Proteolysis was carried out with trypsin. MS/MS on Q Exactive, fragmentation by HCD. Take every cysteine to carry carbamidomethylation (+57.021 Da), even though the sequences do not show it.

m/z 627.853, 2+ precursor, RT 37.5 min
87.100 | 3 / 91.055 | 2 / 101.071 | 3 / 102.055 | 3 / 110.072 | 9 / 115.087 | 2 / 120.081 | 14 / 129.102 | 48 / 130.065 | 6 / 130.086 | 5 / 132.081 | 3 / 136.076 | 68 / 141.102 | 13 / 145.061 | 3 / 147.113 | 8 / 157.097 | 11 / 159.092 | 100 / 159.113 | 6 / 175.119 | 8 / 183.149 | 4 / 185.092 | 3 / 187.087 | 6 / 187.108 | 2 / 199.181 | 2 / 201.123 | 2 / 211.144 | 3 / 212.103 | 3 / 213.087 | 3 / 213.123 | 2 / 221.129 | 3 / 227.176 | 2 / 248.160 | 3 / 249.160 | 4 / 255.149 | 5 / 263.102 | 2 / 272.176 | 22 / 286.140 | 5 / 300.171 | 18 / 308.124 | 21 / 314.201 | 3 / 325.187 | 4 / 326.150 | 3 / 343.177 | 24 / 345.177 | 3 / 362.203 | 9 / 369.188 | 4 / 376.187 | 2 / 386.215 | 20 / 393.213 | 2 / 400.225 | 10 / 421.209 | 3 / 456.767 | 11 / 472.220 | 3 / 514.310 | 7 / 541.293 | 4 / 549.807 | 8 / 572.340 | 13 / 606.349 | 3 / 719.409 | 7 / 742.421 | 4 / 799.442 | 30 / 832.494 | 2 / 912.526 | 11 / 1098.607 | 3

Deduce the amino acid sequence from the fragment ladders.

Taking the precursor at m/z 627.853 with its charge of 2+, we get a neutral mass of 1253.691 Da.

For the y series, read from the C-terminus and start from water plus a proton (19.018):
y1 175.119: +156.101 = R
y3 386.215: +211.096 = a gap that could be N + P
y4 514.310: +128.095 = K
y6 742.421: +228.111 = a gap that could be D + L/I, or E + V, or M + P
y7 799.442: +57.021 = G
y8 912.526: +113.084 = L/I
y9 1098.607: +186.081 = W
Step from the last y ion to MH+: 156.09 = a gap that could be R, or G + V

The b ladder begins at 1.007 (a proton) and is read from the N-terminus:
b? 157.097: +156.090 = a gap that could be R, or G + V
b? 343.177: +186.080 = W

What the steps support is (156.090 Da)WLG(228.111 Da)K(211.096 Da)R; they leave the rest open. Mass does not tell L from I, so L stands for either.

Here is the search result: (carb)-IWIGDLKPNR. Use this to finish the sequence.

156.090 = (carb)-I (calculated 156.090)
228.111 = DL (calculated 228.111)
211.096 = PN (calculated 211.096)
Calculated mass 1253.688 Da; observed 1253.691 Da.

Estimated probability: 0.85
Assignments: 159.092: W immonium | 129.102: a1 | 799.442: y7 | 343.177: b2 | 272.176: int(WI-CO) | 386.215: y3 | 300.171: int(WI) | 157.097: b1 | 456.767: y8++ | 912.526: y8 | 400.225: y7++ | 175.119: y1 | 549.807: y9++ | 514.310: y4 | 286.140: int(IGD) | 742.421: y6 | 369.188: y3-NH3 | 541.293: y9-NH3++ | 472.220: int(WIGD) | 212.103: int(PN) | 314.201: y5++ | 1098.607: y9